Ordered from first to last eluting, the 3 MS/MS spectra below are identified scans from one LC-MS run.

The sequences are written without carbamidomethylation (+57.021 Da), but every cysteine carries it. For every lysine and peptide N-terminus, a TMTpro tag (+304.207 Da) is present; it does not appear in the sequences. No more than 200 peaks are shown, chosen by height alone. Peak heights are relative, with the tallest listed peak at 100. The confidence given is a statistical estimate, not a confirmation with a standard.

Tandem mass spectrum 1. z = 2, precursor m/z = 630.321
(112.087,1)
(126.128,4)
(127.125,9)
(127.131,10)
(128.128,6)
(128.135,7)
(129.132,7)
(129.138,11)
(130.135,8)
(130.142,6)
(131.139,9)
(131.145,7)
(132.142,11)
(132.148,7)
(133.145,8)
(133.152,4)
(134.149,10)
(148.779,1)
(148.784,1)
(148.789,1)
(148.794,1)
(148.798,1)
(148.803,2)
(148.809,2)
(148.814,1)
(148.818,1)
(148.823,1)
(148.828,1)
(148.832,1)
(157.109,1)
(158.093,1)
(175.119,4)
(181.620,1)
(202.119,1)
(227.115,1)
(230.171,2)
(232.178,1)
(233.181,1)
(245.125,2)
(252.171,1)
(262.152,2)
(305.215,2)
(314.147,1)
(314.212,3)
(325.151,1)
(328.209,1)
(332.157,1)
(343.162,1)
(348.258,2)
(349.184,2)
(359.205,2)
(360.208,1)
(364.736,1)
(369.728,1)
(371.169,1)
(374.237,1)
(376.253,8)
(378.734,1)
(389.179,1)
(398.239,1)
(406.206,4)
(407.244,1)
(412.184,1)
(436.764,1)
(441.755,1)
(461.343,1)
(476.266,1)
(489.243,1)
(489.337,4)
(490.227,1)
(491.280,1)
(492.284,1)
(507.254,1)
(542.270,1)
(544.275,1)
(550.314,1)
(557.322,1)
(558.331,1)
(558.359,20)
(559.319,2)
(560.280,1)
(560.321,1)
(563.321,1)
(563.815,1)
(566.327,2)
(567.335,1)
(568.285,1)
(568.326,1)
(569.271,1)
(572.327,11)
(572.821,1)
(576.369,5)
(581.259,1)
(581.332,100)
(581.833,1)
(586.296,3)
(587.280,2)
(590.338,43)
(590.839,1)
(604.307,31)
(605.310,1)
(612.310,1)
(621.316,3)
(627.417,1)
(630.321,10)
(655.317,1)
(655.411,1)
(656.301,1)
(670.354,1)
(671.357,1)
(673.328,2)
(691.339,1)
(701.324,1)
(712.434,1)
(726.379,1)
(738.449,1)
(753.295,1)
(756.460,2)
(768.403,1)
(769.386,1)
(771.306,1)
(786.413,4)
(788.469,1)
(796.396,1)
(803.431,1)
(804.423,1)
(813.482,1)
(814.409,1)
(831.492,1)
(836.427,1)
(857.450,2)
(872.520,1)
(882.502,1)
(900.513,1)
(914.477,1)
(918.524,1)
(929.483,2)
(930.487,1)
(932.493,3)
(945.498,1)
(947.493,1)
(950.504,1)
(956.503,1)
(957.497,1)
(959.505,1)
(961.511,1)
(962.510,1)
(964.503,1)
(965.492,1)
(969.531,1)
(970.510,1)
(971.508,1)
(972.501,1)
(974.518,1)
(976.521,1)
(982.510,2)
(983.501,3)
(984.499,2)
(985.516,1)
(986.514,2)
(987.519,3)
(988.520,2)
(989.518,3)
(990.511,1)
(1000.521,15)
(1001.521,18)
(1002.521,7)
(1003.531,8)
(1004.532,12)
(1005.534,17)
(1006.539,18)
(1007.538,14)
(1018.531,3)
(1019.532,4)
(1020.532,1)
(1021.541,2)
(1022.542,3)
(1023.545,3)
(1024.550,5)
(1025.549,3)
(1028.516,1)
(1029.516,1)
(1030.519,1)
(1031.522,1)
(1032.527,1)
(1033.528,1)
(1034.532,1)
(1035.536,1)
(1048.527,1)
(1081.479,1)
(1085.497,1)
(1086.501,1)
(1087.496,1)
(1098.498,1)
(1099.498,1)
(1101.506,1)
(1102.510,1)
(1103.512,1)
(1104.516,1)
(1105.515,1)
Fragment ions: 175.119 [y1], 262.152 [y2], 349.184 [y3], 406.206 [y4], 507.254 [y5], 604.307 [y6], 771.306 [y7], 376.253 [b1], 489.337 [b2], 157.109 [y1-H2O], 158.093 [y1-NH3], 245.125 [y2-NH3], 332.157 [y3-NH3], 389.179 [y4-NH3], 489.243 [y5-H2O], 490.227 [y5-NH3], 586.296 [y6-H2O], 587.280 [y6-NH3], 673.328 [y7-H3PO4], 753.295 [y7-H2O], 786.413 [y8-H3PO4], 558.359 [b3-H3PO4], 655.411 [b4-H3PO4], 756.460 [b5-H3PO4], 836.427 [b5-H2O], 813.482 [b6-H3PO4], 900.513 [b7-H3PO4], 348.258 [a1], 461.343 [a2], 581.332 [precursor-H3PO4(2+)], 621.316 [precursor-H2O(2+)], 630.321 [precursor(2+)], 343.162 [internal PTGS], 112.087 [immonium R-NH3], 305.215 [intact tag], 126.128 [tag reporter], 127.125 [tag reporter], 127.131 [tag reporter], 128.128 [tag reporter], 128.135 [tag reporter], 129.132 [tag reporter], 129.138 [tag reporter], 130.135 [tag reporter], 130.142 [tag reporter], 131.139 [tag reporter], 131.145 [tag reporter], 132.142 [tag reporter], 132.148 [tag reporter], 133.145 [tag reporter], 133.152 [tag reporter], 134.149 [tag reporter], 581.833 [precursor-H3PO4(2+) iso1], 605.310 [y6 iso1]
ID: ALS[Phospho]PTGSSR (prob. 0.99)
Monoisotopic mass: 1258.6243 Da | Intensity explained: 54% | Bond coverage: 8 of 8 | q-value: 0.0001 | Protein: Protein unc-13 homolog A (Unc13a, Q4KUS2) | Residues: 253-261

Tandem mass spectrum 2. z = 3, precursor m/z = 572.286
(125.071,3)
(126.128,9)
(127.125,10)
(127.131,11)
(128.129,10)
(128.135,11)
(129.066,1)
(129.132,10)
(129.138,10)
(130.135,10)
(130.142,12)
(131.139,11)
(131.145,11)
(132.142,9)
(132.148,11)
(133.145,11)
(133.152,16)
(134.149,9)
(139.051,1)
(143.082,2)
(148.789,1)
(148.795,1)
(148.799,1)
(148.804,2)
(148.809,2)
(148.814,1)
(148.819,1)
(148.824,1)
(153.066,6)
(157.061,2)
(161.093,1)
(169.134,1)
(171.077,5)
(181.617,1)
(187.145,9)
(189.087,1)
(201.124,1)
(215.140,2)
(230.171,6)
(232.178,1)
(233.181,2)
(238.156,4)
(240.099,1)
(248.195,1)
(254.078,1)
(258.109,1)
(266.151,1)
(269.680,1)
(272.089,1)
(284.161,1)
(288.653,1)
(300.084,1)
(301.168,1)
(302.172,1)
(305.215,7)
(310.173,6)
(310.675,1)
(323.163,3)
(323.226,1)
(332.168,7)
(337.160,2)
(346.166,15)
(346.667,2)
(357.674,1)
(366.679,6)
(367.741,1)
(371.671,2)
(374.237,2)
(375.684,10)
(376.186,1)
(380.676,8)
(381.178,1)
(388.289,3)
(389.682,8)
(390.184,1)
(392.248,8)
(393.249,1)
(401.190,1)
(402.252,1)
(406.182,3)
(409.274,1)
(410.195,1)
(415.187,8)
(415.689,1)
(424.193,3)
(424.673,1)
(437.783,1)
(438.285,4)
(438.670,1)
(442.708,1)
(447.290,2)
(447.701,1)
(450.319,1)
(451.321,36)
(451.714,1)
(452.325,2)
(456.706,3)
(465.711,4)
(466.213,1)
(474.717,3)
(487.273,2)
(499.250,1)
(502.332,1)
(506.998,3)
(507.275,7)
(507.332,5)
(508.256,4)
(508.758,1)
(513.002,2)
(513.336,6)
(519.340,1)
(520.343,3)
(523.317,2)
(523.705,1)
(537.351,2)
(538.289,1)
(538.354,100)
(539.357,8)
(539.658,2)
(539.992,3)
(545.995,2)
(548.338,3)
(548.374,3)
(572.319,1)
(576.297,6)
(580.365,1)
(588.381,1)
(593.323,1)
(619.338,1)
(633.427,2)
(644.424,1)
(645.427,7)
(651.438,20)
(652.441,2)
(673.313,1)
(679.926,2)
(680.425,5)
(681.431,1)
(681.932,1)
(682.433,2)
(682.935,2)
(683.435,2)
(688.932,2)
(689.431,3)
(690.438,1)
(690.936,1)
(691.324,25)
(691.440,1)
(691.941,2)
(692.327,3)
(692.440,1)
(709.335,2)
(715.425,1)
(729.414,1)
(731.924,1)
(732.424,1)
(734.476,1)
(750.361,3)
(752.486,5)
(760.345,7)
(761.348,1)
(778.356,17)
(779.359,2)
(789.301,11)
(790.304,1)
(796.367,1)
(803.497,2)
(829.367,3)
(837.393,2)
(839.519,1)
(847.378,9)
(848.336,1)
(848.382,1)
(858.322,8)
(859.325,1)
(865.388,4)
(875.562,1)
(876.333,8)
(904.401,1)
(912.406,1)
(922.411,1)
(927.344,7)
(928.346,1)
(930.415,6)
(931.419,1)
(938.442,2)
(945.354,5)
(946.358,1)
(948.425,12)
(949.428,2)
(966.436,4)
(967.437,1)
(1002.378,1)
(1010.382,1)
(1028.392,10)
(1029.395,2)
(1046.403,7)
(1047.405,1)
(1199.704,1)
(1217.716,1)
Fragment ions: 451.321 [y1], 538.354 [y2], 269.680 [y2(2+)], 651.438 [y3], 752.486 [y4], 839.519 [y5], 392.248 [b1], 507.275 [b2], 789.301 [b4], 876.333 [b5], 520.343 [y2-H2O], 633.427 [y3-H2O], 734.476 [y4-H2O], 367.741 [y4-H2O(2+)], 576.297 [b3-H3PO4], 691.324 [b4-H3PO4], 778.356 [b5-H3PO4], 858.322 [b5-H2O], 865.388 [b6-H3PO4], 945.354 [b6-H2O], 966.436 [b7-H3PO4], 1046.403 [b7-H2O], 848.336 [a5], 161.093 [internal ST-CO], 171.077 [internal ST-H2O], 187.145 [internal TL-CO], 189.087 [internal ST], 201.124 [internal LS], 215.140 [internal TL], 284.161 [internal STL-H2O], 302.172 [internal STL], 305.215 [intact tag], 126.128 [tag reporter], 127.125 [tag reporter], 127.131 [tag reporter], 128.129 [tag reporter], 128.135 [tag reporter], 129.132 [tag reporter], 129.138 [tag reporter], 130.135 [tag reporter], 130.142 [tag reporter], 131.139 [tag reporter], 131.145 [tag reporter], 132.142 [tag reporter], 132.148 [tag reporter], 133.145 [tag reporter], 133.152 [tag reporter], 134.149 [tag reporter], 393.249 [b1 iso1], 452.325 [y1 iso1], 539.357 [y2 iso1], 652.441 [y3 iso1], 692.327 [b4-H3PO4 iso1], 779.359 [b5-H3PO4 iso1], 790.304 [b4 iso1], 859.325 [b5-H2O iso1], 946.358 [b6-H2O iso1], 967.437 [b7-H3PO4 iso1], 1047.405 [b7-H2O iso1]
ID: SDS[Phospho]DSSTLSK (prob. 0.99)
Monoisotopic mass: 1713.8319 Da | Intensity explained: 60% | Bond coverage: 8 of 9 | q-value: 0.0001 | Protein: Protein KIBRA (Wwc1, Q5SXA9) | Residues: 937-946

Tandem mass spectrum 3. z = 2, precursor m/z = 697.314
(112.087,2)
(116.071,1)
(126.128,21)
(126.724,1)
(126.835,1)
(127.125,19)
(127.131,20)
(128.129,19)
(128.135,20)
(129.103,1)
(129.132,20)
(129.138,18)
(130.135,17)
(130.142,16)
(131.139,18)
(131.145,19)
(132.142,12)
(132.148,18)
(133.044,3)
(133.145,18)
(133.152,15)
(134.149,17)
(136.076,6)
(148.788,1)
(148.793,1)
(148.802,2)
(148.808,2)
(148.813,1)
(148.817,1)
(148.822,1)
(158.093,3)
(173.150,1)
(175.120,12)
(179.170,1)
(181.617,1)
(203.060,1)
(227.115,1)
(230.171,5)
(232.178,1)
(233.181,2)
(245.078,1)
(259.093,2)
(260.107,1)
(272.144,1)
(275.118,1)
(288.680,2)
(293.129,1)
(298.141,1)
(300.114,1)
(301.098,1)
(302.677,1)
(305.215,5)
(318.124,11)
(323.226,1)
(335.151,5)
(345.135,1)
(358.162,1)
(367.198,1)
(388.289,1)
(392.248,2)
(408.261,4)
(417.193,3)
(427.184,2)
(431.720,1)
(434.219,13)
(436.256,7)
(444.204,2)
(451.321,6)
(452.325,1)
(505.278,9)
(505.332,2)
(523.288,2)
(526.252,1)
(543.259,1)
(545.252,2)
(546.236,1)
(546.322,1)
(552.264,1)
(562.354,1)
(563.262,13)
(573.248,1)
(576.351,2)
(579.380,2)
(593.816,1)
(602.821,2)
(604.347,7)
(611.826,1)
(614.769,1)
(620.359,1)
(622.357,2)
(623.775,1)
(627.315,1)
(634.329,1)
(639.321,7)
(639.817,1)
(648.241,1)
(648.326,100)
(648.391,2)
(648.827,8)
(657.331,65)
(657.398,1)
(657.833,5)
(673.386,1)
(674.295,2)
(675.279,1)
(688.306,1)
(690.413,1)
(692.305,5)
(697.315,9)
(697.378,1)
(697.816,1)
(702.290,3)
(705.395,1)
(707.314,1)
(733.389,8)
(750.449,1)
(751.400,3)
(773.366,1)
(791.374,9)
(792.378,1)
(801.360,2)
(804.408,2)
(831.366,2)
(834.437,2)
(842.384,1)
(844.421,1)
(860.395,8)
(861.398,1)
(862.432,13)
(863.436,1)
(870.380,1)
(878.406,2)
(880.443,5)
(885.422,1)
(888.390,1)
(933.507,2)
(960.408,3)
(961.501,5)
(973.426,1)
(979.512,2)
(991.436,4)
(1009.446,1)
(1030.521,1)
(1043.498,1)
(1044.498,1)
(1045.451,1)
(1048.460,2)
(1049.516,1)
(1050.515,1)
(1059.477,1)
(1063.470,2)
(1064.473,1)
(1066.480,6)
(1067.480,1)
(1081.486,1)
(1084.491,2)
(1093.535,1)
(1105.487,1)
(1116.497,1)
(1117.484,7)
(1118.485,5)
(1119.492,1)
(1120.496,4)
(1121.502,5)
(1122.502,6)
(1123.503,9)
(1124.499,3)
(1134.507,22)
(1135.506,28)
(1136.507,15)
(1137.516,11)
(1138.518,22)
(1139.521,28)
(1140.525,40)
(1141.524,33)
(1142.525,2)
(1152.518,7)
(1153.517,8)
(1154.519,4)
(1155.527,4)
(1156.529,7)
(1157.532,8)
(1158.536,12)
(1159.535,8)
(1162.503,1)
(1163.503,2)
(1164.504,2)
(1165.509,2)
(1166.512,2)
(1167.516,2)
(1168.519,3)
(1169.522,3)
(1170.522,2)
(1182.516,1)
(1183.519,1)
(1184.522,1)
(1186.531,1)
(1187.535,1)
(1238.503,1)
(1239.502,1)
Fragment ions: 175.120 [y1], 335.151 [y2], 434.219 [y3], 563.262 [y4], 692.305 [y5], 791.374 [y6], 436.256 [b1], 831.366 [b4], 960.408 [b5], 1059.477 [b6], 158.093 [y1-NH3], 318.124 [y2-NH3], 417.193 [y3-NH3], 545.252 [y4-H2O], 546.236 [y4-NH3], 674.295 [y5-H2O], 675.279 [y5-NH3], 773.366 [y6-H2O], 860.395 [y7-H3PO4], 505.278 [b2-H3PO4], 604.347 [b3-H3PO4], 733.389 [b4-H3PO4], 862.432 [b5-H3PO4], 961.501 [b6-H3PO4], 408.261 [a1], 648.326 [precursor-H3PO4(2+)], 688.306 [precursor-H2O(2+)], 697.315 [precursor(2+)], 358.162 [internal VEE], 112.087 [immonium R-NH3], 133.044 [immonium C(cam)], 305.215 [intact tag], 126.128 [tag reporter], 127.125 [tag reporter], 127.131 [tag reporter], 128.129 [tag reporter], 128.135 [tag reporter], 129.132 [tag reporter], 129.138 [tag reporter], 130.135 [tag reporter], 130.142 [tag reporter], 131.139 [tag reporter], 131.145 [tag reporter], 132.142 [tag reporter], 132.148 [tag reporter], 133.145 [tag reporter], 133.152 [tag reporter], 134.149 [tag reporter], 648.827 [precursor-H3PO4(2+) iso1], 697.816 [precursor(2+) iso1], 792.378 [y6 iso1], 861.398 [y7-H3PO4 iso1], 863.436 [b5-H3PO4 iso1]
ID: MS[Phospho]VEEVCR (prob. 0.99)
Monoisotopic mass: 1392.6103 Da | Intensity explained: 51% | Bond coverage: 7 of 7 | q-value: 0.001 | Protein: Sodium/potassium-transporting ATPase subunit alpha-3 (Atp1a3, Q6PIC6) | Residues: 36-43

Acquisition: Source species: Mus musculus. The sample: strain: C57BL/6J; material: substantia nigra; extract: phosphopeptide enrichment (Fe-NTA); method: TMTpro multiplex, Orbitrap LC-MS/MS; mixed conditions: alpha-synuclein monomer or preformed fibril injection, normoxia (21% oxygen) or hypoxia (11% oxygen). Enzyme used for proteolysis: trypsin. MS/MS fragmentation: HCD.